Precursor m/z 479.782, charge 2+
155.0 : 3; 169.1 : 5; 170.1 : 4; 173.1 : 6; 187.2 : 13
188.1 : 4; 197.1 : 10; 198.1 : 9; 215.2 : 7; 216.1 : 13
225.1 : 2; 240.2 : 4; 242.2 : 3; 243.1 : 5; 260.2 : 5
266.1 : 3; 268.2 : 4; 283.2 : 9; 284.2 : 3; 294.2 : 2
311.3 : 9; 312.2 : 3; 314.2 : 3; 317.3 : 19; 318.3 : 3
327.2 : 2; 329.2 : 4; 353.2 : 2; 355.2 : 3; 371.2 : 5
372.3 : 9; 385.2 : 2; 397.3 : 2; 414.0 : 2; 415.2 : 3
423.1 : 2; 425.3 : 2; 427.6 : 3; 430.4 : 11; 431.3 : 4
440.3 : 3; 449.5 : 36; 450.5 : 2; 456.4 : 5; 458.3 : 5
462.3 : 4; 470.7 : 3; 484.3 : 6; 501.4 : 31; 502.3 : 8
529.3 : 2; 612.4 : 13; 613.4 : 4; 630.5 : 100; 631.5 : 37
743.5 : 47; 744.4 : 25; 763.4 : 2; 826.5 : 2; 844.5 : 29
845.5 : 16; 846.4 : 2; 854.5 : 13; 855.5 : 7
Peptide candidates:
1. (carb)-ATIEALGLK: 80%
Fragment matches:
mz,ion
216.1,b2
242.2,y2-18
260.2,y2
311.3,b3-18
317.3,y3
329.2,b3
372.3,y7(2+)
430.4,y4
431.3,y4 13C
440.3,b4-18
458.3,b4
484.3,y5-17
501.4,y5
502.3,y5 13C
529.3,b5
612.4,y6-18
630.5,y6
631.5,y6 13C
743.5,y7
744.4,y7 13C
826.5,y8-18
844.5,y8
845.5,y8 13C

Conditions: Sample conditions: organism: enrichment culture (Acetobacterium wieringae and Comamonas sp.); material: cells; medium: H2/bicarbonate minimal medium; treatment: no isoprene; time: 10 days. Cleavage enzyme: trypsin. The measurements used Orbitrap Fusion Lumos as the mass spectrometer and HCD for fragmentation. Fragment masses are of low resolution, good to about 0.5 m/z.